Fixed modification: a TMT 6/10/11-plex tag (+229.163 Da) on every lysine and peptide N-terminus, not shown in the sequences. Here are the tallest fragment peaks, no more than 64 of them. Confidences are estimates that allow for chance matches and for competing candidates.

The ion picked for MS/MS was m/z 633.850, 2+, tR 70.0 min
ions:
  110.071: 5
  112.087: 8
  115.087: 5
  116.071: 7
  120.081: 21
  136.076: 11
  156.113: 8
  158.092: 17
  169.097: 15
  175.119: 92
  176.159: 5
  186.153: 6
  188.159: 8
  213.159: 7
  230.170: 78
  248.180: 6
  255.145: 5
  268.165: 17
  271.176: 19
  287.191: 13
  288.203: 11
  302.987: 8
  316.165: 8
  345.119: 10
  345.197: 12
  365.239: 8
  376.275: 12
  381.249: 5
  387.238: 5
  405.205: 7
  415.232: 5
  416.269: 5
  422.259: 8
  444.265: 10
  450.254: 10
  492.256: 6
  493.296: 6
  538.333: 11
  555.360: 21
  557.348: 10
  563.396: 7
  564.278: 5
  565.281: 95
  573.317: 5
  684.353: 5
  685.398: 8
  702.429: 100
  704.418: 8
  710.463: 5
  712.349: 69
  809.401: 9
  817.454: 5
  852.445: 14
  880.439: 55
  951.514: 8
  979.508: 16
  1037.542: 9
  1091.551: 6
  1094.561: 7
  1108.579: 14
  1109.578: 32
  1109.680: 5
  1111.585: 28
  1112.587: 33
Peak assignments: {"702.43": "y6", "565.28": "b3", "175.12": "y1", "230.17": "whole tag", "712.35": "b4", "880.44": "b6", "120.08": "imm F", "555.36": "y5", "271.18": "y2-NH3", "268.17": "internal PAV", "158.09": "y1-NH3", "979.51": "b7", "169.10": "internal PA", "852.45": "a6", "287.19": "b1", "136.08": "imm Y", "538.33": "y5-NH3", "288.20": "y2", "450.25": "b2", "809.40": "b5", "422.26": "a2", "951.51": "a7", "112.09": "imm R-NH3", "316.17": "internal FPA", "685.40": "y6-NH3", "213.16": "internal VL", "684.35": "a4", "381.25": "internal PAVL", "817.45": "y7", "415.23": "internal FPAV"}
Peptide candidates:
1. GYDFPAVLR: firm
Calculated mass: 1265.6971 Da
Bond coverage: 8 of 8
Organism: Equus caballus
Order not shown by the fragments: none

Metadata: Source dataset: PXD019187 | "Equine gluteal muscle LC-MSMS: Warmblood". This one is from Equus caballus. Sample details: strain: Warmblood; material: gluteus medius muscle; mixed groups: myofibrillar myopathy and control horses in one TMT10 set; extract: RIPA buffer protein extract, tryptic peptides. The proteins were cleaved with trypsin. Acquisition instrument: Q Exactive HF.